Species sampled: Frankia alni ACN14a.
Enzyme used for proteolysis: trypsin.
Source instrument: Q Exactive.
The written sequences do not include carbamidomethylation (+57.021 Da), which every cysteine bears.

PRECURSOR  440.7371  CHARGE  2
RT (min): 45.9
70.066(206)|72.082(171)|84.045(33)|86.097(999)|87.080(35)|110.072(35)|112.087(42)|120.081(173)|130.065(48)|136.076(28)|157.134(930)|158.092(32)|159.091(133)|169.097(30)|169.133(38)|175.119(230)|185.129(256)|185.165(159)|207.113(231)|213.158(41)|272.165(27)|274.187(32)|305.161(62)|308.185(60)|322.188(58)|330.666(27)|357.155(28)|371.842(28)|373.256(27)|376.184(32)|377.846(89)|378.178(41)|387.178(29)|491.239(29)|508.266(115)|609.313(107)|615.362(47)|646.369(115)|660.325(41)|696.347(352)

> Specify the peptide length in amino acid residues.
Number of residues: 7.

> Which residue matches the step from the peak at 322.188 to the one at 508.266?
Gap 186.078: tryptophan (W), residue mass 186.079.

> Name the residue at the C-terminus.
R = arginine.

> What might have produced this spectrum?
ALSTWFR
Confidence: 99%

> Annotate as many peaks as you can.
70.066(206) ?|72.082(171) ?|84.045(33) ?|86.097(999) immonium L/I|87.080(35) ?|110.072(35) ?|112.087(42) immonium R-NH3|120.081(173) immonium F|130.065(48) ?|136.076(28) ?|157.134(930) a2+|158.092(32) y1-NH3+|159.091(133) immonium W|169.097(30) ?|169.133(38) ?|175.119(230) y1+|185.129(256) b2+|185.165(159) ?|207.113(231) ?|213.158(41) ?|272.165(27) ?|274.187(32) ?|305.161(62) y4++|308.185(60) ?|322.188(58) y2+|330.666(27) ?|357.155(28) ?|371.842(28) ?|373.256(27) ?|376.184(32) ?|377.846(89) ?|378.178(41) ?|387.178(29) ?|491.239(29) y3-NH3+|508.266(115) y3+|609.313(107) y4+|615.362(47) ?|646.369(115) ?|660.325(41) ?|696.347(352) y5+

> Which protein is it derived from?
Adenosine deaminase (add, Q0RRG2), residues 55 to 61.

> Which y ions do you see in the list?
y1, y2, y3, y4 and y5.